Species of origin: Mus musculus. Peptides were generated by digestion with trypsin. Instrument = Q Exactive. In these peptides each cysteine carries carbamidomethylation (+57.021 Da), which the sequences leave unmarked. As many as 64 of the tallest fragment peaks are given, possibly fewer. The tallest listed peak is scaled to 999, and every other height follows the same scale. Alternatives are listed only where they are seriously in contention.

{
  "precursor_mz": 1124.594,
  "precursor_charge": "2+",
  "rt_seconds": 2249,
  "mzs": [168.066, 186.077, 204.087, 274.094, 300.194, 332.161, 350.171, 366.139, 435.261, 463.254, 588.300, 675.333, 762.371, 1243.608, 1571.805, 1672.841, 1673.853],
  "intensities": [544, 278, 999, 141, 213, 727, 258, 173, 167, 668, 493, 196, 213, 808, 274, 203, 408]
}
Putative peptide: YSVLITAEKPVGDLSSPNETK
Probability: 0.90
Elemental formula: C99H162N24O35 | Explained intensity: 68% | Backbone bonds with an ion: 8 of 20 | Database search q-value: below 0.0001 | Order not fixed by the main ion series: Y1-V3, A7-K9, P10-L14, P17-K21
Identified fragments:
- SVL internal, 300.194
- b_3-18, 332.161
- b_3, 350.171
- a_4, 435.261
- b_4, 463.254
- y_5, 588.300
- y_6, 675.333
- y_7, 762.371
- y_12, 1243.608
- y_15, 1571.805
- y_16, 1672.841
- y_16 isotope, 1673.853